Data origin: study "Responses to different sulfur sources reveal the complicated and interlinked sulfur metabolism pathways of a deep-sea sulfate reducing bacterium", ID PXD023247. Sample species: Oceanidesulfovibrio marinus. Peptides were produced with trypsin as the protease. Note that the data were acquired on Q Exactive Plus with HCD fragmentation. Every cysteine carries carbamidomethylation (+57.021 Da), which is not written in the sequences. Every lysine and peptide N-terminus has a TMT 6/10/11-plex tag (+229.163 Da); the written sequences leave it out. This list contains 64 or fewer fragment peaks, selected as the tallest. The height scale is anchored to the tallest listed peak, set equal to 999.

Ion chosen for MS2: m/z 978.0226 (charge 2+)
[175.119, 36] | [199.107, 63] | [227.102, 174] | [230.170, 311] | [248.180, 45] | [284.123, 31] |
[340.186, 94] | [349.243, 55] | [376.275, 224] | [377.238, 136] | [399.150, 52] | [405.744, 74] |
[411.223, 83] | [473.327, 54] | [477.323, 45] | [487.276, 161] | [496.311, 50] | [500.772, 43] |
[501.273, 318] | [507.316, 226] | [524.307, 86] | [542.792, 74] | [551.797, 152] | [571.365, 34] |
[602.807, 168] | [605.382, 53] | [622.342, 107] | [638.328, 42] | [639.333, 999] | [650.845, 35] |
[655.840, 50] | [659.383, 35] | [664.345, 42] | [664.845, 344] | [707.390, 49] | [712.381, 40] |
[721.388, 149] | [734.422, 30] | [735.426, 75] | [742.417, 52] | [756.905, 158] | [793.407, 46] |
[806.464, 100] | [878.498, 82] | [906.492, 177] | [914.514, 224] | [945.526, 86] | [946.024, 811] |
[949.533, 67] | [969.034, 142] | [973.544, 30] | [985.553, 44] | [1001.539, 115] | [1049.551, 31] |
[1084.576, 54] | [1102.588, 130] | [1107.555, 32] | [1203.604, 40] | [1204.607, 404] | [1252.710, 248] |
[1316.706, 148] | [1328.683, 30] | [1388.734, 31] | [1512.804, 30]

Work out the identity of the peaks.
- 230.170: whole tag
- 349.243: a1
- 376.275: y1
- 377.238: b1
- 477.323: y2
- 496.311: a2
- 524.307: b2
- 605.382: y3
- 639.333: b3
- 734.422: y4
- 793.407: b5
- 878.498: a6
- 906.492: b6
- 914.514: y6-CH4SO
- 946.024: precursor-CH4SO²⁺
- 985.553: y7-CH4SO
- 1049.551: y7
- 1203.604: b9-H2O
- 1252.710: y10-CH4SO
- 1316.706: y10

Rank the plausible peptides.
FFDPGLAPM(ox)EQTK
Est. probability: 0.99
Close rivals: none in contention